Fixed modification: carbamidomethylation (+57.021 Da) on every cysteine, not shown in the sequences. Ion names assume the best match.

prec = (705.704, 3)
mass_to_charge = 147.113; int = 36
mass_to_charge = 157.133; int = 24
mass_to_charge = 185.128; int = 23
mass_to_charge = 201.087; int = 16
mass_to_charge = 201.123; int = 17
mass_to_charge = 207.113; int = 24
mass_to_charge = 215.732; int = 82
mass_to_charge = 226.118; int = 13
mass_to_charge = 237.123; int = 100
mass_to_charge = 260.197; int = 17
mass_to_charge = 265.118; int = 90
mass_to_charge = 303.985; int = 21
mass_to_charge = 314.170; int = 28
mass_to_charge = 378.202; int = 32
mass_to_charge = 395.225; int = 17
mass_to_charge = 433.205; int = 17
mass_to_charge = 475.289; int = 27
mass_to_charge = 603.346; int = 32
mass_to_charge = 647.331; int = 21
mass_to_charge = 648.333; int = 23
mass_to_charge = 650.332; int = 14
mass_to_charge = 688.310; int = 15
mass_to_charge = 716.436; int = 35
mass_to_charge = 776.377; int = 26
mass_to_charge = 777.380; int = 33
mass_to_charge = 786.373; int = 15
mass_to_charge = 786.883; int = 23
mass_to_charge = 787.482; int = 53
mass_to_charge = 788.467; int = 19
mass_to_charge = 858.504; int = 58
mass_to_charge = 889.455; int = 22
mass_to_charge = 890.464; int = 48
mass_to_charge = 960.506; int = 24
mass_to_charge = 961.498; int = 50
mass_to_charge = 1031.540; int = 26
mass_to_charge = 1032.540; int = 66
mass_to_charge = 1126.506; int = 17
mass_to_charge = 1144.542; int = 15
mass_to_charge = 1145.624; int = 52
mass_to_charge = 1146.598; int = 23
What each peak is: 147.113 -> y1 +K; 475.289 -> y4 +SLQ; 603.346 -> y5 +Q; 716.436 -> y6 +I; 858.504 -> y8 +AA; 201.087 -> b2 +EA; 314.170 -> b3 +L; 395.225 -> b4-H2O; 1126.506 -> b12-H2O
Suggested sequence: EALVAQGDSGDTLAAIQSLQK, probability 90%
Modified residues: none
Theoretical neutral mass: 2114.0855 Da
Explained intensity: 21%
Backbone bonds with an ion: 7 of 20
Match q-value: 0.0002
Protein match: Spectrin alpha chain, erythrocytic 1 (SPTA1, F1MMQ8)
Protein positions: 1838-1858
Taxon: Bos taurus

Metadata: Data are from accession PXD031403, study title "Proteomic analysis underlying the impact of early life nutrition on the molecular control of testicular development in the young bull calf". Species: Bos taurus. Sample details: material: testes parenchyma. The peptides result from digestion with trypsin. How were the spectra acquired? On Q Exactive, using HCD.